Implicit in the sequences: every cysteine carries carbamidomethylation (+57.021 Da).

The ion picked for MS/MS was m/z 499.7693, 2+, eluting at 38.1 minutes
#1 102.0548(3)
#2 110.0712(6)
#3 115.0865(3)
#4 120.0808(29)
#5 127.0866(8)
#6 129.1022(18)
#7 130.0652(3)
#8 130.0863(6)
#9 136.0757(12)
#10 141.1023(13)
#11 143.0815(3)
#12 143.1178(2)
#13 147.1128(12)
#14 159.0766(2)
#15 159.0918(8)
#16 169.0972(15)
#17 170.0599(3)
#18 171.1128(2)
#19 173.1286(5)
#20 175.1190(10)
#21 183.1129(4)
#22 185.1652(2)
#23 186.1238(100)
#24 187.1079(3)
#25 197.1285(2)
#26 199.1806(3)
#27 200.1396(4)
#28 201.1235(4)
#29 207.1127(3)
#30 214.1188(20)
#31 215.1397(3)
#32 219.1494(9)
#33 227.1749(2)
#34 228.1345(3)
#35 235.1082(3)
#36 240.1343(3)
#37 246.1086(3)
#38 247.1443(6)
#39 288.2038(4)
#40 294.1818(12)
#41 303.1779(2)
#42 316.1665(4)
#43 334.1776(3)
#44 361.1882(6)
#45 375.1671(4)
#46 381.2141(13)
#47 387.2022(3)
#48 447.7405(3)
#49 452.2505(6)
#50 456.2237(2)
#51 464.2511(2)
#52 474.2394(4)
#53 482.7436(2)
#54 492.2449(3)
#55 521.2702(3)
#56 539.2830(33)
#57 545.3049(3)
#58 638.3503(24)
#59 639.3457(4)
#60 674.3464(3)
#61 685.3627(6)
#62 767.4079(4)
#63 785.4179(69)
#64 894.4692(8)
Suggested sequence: NVFVSASFK 99%
Chemical formula: C47H71N11O13; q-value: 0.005; Order not shown by the fragments: N1-V2
Identified fragments: 186.1238 a2 | 785.4179 y7 | 539.2830 y5 | 120.0808 imm(F) | 638.3503 y6 | 214.1188 b2 | 129.1022 y1-H2O | 169.0972 int VS-H2O | 381.2141 y3 | 147.1128 y1 | 294.1818 y2 | 219.1494 int VF-CO | 247.1443 int VF | 361.1882 b3 | 452.2505 y4 | 130.0863 y1-NH3 | 767.4079 y7-H2O | 316.1665 int FVS-H2O | 187.1079 int VS | 334.1776 int FVS | 521.2702 y5-H2O | 246.1086 int SAS | 235.1082 int SF | 207.1127 int SF-CO | 159.0766 int SA

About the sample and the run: Sample details: organism: Meandrina meandrites; material: coral nubbin (tissue with skeleton). Proteolytic enzyme: trypsin. The spectra were recorded on Orbitrap Fusion Lumos.